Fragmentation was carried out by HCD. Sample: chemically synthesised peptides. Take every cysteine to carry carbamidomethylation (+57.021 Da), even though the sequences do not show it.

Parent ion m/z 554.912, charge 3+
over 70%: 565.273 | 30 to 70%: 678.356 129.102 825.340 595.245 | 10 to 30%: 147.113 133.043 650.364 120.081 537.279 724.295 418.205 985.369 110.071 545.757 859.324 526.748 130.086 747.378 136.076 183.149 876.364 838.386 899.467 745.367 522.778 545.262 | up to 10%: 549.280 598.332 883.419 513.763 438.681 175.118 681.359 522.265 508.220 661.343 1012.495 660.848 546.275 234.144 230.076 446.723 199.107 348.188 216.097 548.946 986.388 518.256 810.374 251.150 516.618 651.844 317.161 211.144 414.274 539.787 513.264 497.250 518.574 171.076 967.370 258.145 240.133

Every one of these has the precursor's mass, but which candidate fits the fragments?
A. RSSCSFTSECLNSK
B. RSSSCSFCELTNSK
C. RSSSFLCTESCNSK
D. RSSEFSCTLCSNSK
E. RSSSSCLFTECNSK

C. The b and y ions that match come to 3 for A, 4 for B, 12 for C, 4 for D and 5 for E.

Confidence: very strong
Annotation: 120.08: Imm-F; 129.10: y1-H2O; 130.09: y1-NH3; 133.04: Imm-C(cam); 147.11: y1; 234.14: y2; 348.19: y3; 418.21: b4; 508.22: y4; 537.28: a5; 565.27: b5; 595.25: y5; 650.36: a6; 678.36: b6; 724.30: y6; 825.34: y7; 838.39: b7; 985.37: y8